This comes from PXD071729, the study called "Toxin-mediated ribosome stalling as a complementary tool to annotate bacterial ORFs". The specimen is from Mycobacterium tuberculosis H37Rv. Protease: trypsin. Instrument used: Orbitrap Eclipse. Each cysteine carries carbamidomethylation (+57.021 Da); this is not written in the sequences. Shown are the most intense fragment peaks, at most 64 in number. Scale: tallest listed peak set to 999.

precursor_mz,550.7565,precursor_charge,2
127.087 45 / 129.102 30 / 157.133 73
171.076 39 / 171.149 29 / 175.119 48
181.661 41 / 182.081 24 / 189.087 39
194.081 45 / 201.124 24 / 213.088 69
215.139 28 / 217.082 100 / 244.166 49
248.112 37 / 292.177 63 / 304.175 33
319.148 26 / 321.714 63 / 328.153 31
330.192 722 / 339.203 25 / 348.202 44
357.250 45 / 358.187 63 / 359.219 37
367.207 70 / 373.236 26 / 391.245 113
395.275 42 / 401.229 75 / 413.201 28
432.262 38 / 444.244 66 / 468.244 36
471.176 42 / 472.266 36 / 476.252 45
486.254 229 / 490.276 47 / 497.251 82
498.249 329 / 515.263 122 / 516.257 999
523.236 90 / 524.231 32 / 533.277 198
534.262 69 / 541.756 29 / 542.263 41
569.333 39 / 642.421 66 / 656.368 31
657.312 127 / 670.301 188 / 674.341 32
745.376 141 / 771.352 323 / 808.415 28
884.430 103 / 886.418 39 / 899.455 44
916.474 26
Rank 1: TDITFTCSR
Probability: 0.99
Competing matches: none found
Calculated mass: 1099.4968 Da | Precursor error: +1.5 ppm | Matched intensity: 16% | Cleavages seen: 5 of 8 | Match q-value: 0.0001 | Precursor neutral mass: 1099.498 Da | Stretches of unproven order: T1-D2, T6-S8
Marked peaks:
- y1, 175.12
- a2, 189.09
- b2, 217.08
- b4-H2O, 413.20
- y4, 523.24
- precursor-H2O++, 541.76
- y5, 670.30
- y6, 771.35
- y7, 884.43